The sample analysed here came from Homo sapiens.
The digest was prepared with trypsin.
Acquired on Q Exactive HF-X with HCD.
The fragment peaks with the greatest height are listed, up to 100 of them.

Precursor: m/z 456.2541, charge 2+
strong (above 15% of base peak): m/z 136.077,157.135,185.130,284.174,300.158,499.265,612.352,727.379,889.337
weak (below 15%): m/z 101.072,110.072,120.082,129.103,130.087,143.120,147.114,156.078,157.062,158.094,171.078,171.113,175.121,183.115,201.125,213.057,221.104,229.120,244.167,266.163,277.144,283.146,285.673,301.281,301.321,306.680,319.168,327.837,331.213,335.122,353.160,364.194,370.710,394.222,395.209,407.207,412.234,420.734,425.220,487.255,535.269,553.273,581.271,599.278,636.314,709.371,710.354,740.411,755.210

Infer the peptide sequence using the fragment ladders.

Neutral mass 910.494 Da (precursor m/z 456.2541, 2+).

The y ladder begins at 19.018 (water plus a proton) and is read from the C-terminus:
y1 147.114: +128.096 = K
y2 284.174: +137.060 = H
y3 412.234: +128.060 = Q
y4 499.265: +87.031 = S
y5 612.352: +113.087 = L/I
y6 727.379: +115.027 = D
Taking the last y ion from MH+ leaves 184.12 = a gap that could be A + L/I

We read the b series from the N-terminus, starting from a proton (1.007):
b2 185.130: +184.123 = a gap that could be A + L/I
b3 300.158: +115.028 = D

Partial sequence: <gap 184.123>DLSQHK. L stands for leucine or isoleucine, which have the same mass.

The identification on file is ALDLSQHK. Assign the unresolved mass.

184.123 Da is AL, whose residues add up to 184.121.
Calculated mass 910.487 Da; observed 910.494 Da.

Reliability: 0.99
Labelled peaks: 147.11 y1, 284.17 y2, 412.23 y3, 499.27 y4, 612.35 y5, 306.68 y5(2+), 727.38 y6, 364.19 y6(2+), 420.73 y7(2+), 185.13 b2, 300.16 b3, 129.10 y1-18, 130.09 y1-17, 266.16 y2-18, 394.22 y3-18, 395.21 y3-17, 709.37 y6-18, 710.35 y6-17, 157.14 a2, 183.12 int LS-18, 201.13 int LS, 229.12 int LD, 353.16 int SQH, 101.07 imm Q, 110.07 imm H